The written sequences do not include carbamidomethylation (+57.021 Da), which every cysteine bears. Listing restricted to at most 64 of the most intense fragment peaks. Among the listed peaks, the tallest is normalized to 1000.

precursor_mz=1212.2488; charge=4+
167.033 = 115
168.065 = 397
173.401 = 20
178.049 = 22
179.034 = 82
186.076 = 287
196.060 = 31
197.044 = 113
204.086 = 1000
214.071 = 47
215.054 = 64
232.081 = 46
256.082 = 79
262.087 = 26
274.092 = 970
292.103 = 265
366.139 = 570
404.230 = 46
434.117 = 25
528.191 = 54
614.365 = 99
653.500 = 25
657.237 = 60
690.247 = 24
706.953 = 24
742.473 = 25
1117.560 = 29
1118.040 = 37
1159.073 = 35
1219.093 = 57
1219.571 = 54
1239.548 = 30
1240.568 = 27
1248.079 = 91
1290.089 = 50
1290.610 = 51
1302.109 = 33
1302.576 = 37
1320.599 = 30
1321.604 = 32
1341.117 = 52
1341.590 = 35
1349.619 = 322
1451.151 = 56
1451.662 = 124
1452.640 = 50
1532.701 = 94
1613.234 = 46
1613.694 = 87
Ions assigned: 204.09 is HexNAc | 366.14 is HexHexNAc | 168.07 is HexNAc-2H2O | 1349.62 is Y1++ | 186.08 is HexNAc-H2O | 1451.66 is Y2++ isotope | 614.37 is y5+ | 1248.08 is Y0++ | 1451.15 is Y2++ | 528.19 is Hex2HexNAc | 404.23 is y3+ | 1613.23 is Y4++ | 1117.56 is y18++ | 262.09 is b2+ | 742.47 is y6+
Peptide candidates:
1) TCPLDEFQCNNTLCKPLAWK carrying about 2351 Da of N-glycan of unsettled composition (90%)
Measured neutral mass: 4844.966 Da

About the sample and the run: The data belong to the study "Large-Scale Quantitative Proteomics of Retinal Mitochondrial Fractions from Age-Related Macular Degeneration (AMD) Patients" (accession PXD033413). The sample was sourced from Homo sapiens. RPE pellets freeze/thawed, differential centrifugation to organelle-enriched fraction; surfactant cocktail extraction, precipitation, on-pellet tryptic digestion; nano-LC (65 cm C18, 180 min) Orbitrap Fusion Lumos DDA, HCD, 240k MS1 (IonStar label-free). Recorded for this sample: material: retinal pigment epithelium, organelle-enriched fraction; clinical group: no AMD (Minnesota Grading System stage 1). Proteins were subjected to digestion with trypsin. The instrument in this experiment was Orbitrap Fusion Lumos.